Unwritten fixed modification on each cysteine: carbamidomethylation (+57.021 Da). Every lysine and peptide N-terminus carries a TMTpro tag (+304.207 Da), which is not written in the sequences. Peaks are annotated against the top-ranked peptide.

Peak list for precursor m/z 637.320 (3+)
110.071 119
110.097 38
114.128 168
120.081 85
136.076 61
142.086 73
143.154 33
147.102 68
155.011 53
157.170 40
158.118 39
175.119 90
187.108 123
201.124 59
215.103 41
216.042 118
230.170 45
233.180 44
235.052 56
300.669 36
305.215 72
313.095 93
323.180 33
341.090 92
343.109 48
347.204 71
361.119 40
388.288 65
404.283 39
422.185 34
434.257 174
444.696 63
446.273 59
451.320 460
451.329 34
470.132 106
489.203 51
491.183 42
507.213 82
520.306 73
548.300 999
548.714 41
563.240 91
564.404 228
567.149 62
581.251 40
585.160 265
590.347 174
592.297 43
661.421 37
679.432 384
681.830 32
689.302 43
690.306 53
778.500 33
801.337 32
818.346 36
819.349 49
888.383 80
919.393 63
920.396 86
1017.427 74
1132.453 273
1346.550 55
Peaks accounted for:
451.320	y1
564.404	y2
679.432	y3
778.500	y4
681.830	y8^2
434.257	b1
548.300	b2
888.383	b4
1017.427	b5
1132.453	b6
1346.550	b8
661.421	y3-H2O
520.306	a2
187.108	internal DV-CO
215.103	internal DV
313.095	internal PY[Phospho]-CO
341.090	internal PY[Phospho]
470.132	internal PY[Phospho]E
585.160	internal PY[Phospho]ED
136.076	Imm-Y
216.042	Imm-Y(ph)
305.215	whole tag
Likeliest peptide: ENPY[Phospho]EDVDLK
Chance of being right: 99%
PTMs: phosphorylation on Y4
Molecular formula: C69[13C]14H131N14[15N]4O30P
Calculated monoisotopic mass: 1908.9367 Da
Bonds covered: 8 of 9
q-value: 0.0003
Protein: DENN domain-containing protein 2B (DENND2B, P78524)
Protein positions: 498-507
Protein's organism: Homo sapiens

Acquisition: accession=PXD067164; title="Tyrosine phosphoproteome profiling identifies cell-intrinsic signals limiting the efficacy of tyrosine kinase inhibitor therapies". In terms of species, the sample is from Homo sapiens. Experimental condition: material: cultured cancer cells; medium: RPMI-1640 with 10% FBS; extract: phosphotyrosine peptide immunoprecipitation then Fe-NTA enrichment. Digestion: trypsin. How were the spectra acquired? On Orbitrap Exploris 480, using HCD.